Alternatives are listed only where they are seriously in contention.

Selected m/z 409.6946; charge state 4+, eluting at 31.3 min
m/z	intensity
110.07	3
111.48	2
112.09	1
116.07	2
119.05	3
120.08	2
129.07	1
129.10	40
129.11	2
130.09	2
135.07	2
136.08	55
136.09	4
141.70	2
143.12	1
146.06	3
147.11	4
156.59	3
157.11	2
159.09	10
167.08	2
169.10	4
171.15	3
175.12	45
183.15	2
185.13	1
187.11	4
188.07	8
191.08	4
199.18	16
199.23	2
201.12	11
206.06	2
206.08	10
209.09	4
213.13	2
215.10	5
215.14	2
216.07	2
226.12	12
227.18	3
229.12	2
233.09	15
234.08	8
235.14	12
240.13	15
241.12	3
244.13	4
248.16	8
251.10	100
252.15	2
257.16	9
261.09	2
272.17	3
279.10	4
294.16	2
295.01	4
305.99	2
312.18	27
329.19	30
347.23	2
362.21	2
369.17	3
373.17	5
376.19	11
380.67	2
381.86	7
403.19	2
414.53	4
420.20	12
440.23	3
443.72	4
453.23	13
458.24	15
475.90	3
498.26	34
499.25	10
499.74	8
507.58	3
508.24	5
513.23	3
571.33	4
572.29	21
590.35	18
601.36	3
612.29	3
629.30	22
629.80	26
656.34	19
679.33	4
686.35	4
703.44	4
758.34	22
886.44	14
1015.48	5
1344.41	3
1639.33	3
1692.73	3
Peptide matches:
* DYVDKEKEMWHR (almost certain)
Modifications: none; Molecular formula: C72H106N20O22S; Theoretical neutral mass: 1634.7511 Da; Explained intensity: 54%; Backbone bonds with an ion: 11 of 11; Protein: Inactive peptidyl-prolyl cis-trans isomerase FKBP6 (FKBP6, O75344); Location: 302-313; Taxon: Homo sapiens; Residues the ladder does not order: none
Interpreted peaks:
- imm(H), 110.07
- imm(R-NH3), 112.09
- imm(Y), 136.08
- y2 2+, 156.59
- y1-H2O, 157.11
- imm(W), 159.09
- y1, 175.12
- int(VD-CO), 187.11
- int(VD), 215.10
- y3-NH3 2+, 241.12
- int(DK), 244.13
- a2, 251.10
- b2-H2O, 261.09
- b2, 279.10
- y2, 312.18
- int(DKE), 373.17
- y8 3+, 381.86
- y9 3+, 420.20
- y6 2+, 443.72
- y10 3+, 453.23
- y3, 498.26
- y11 3+, 507.58
- y7 2+, 508.24
- y8 2+, 572.29
- y4, 629.30
- y9 2+, 629.80
- y10 2+, 679.33
- y5, 758.34
- y6, 886.44
- y7, 1015.48

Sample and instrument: Organism(s): Homo sapiens. Proteins were proteolysed with trypsin. Fragmentation method: HCD.